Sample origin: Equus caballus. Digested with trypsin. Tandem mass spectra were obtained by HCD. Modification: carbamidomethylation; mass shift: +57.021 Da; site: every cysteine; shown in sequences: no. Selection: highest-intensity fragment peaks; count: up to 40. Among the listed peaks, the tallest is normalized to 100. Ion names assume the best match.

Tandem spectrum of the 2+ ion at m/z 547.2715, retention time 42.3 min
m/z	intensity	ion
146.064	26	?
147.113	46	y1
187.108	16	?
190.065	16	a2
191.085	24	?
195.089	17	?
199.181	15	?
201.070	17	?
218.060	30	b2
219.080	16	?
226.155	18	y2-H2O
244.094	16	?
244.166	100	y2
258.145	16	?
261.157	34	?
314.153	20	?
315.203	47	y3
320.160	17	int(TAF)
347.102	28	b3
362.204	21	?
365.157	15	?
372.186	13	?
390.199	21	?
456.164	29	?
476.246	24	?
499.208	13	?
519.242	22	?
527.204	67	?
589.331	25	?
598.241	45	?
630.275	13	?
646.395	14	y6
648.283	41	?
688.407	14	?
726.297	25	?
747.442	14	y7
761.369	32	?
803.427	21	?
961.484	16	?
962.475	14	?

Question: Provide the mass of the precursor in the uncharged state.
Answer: Result 1092.528 Da; calc: (m/z − 1.00728) × 2.

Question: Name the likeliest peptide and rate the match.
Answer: CGETAFIAPK (probable)
Another precursor seems to contribute: HGTCAAQLDVLNSQK, 3+, precursor 547.94. Ions: b2 195.089, y3 362.204, b4 456.164, y4 476.246, b5 527.204, y5 589.331, b6 598.241, b7 726.297, y7 803.427